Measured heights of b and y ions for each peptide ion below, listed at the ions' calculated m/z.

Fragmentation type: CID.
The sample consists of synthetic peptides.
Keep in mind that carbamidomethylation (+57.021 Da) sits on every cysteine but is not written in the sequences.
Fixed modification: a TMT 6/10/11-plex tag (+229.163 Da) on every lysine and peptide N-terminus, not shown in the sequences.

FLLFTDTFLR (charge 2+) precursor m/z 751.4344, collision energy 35
536.32; 100 (y4)
966.55; 80 (b6)
603.41; 34 (b3)
490.32; 24 (b2)
1012.55; 23 (y8)
899.46; 22 (y7)
1125.63; 22 (y9)
377.24; 19 (b1)
1067.60; 7 (b7)
1327.75; 7 (b9)
1214.67; 6 (b8)
851.52; 5 (b5)
651.35; 3 (y5)
376.70; 2 (y6²⁺)
435.27; 2 (y3)

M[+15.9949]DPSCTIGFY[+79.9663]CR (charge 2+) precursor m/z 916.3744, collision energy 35
1340.52; 100 (y10)
492.23; 44 (b2)
782.27; 25 (y5)
895.35; 25 (y6)
1050.48; 12 (b7)
836.35; 8 (b5)
1243.46; 7 (y9)
578.18; 6 (y3)
1254.57; 6 (b9)
996.40; 5 (y7)
937.40; 4 (b6)
1455.54; 4 (y11)
725.25; 3 (y4)
1657.63; 3 (b11)
377.21; 2 (b1)
670.76; 2 (y10²⁺)
676.32; 2 (b4)
728.28; 2 (y11²⁺)
1107.50; 2 (b8)
1156.43; 2 (y8)
335.15; 1 (y2)
1497.60; 1 (b10)

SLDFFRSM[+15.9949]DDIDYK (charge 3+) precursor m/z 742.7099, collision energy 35
539.34; 100 (y2)
844.40; 91 (b12²⁺)
545.31; 64 (b3)
841.41; 64 (y11²⁺)
672.83; 55 (b9²⁺)
730.34; 45 (b10²⁺)
767.45; 45 (y4)
882.48; 45 (y5)
654.37; 18 (y3)
498.28; 9 (b6²⁺)

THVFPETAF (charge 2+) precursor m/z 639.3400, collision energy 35
714.41; 100 (b4)
564.27; 55 (y5)
521.28; 35 (b7²⁺)
556.80; 31 (b8²⁺)
567.35; 25 (b3)
711.33; 14 (y6)
470.76; 11 (b6²⁺)
940.51; 7 (b6)
468.28; 5 (b2)
357.71; 3 (b4²⁺)
338.17; 2 (y3)
406.24; 2 (b5²⁺)
810.40; 1 (y7)
811.47; 1 (b5)
1041.56; 1 (b7)